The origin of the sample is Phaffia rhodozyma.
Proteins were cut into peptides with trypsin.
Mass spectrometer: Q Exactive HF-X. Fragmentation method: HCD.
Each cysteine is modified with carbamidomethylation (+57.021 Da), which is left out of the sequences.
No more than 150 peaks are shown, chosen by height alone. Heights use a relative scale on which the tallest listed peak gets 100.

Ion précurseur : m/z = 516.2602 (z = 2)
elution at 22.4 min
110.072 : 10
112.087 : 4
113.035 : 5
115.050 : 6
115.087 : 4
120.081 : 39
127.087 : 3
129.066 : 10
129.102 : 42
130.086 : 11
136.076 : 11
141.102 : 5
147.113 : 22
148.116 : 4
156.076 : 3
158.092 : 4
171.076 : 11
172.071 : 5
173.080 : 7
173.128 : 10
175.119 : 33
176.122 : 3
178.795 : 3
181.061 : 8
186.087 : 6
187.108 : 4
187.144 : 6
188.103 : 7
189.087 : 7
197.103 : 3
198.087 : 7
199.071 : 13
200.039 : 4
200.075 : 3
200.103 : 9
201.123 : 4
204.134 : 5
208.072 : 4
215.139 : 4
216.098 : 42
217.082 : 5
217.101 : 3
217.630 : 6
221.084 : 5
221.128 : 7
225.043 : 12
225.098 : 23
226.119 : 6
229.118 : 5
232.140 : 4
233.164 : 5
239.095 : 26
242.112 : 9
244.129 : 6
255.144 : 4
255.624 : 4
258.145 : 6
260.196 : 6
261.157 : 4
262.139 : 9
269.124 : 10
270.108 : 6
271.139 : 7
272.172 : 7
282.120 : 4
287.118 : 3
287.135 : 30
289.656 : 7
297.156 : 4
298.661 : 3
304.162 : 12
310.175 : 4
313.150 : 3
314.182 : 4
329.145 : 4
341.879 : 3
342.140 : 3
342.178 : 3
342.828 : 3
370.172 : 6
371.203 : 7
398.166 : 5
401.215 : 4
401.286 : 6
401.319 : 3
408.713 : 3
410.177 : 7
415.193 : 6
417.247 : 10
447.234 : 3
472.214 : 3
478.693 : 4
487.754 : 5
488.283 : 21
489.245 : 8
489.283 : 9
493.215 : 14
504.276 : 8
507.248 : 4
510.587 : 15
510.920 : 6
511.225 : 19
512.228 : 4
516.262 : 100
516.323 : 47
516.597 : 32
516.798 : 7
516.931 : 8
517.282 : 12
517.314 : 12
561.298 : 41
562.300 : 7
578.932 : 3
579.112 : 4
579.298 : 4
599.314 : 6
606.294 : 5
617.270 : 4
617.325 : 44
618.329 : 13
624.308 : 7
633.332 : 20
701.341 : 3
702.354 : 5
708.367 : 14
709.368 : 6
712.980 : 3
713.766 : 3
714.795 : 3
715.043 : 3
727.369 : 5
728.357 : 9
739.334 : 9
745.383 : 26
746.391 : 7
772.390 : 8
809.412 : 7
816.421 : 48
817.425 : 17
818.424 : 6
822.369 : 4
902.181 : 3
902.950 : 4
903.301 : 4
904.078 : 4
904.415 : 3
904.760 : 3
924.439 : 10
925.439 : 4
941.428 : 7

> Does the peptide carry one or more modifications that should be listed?
No, none to report.

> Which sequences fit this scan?
TNAQEALER (almost certain)

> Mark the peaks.
immonium R-NH3 = 112.087, y1-NH3 = 158.092, y1 = 175.119, y1+i = 176.122, a2 = 188.103, b2-H2O = 198.087, b2-NH3 = 199.071, b2-NH3+i = 200.075, b2 = 216.098, b2+i = 217.101, b3-H2O = 269.124, b3-NH3 = 270.108, b3 = 287.135, y2 = 304.162, internal-AQE = 329.145, b4-NH3 = 398.166, y7^2 = 408.713, b4 = 415.193, y3 = 417.247, y4 = 488.283, y4+i = 489.283, parent^2 = 516.262, y5-H2O = 599.314, y5 = 617.325, y5+i = 618.329, y6-H2O = 727.369, b7 = 728.357, y6 = 745.383, y6+i = 746.391, y7 = 816.421, y7+i = 817.425, y7+2i = 818.424

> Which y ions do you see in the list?
y1, y2, y3, y4, y5, y6 and y7.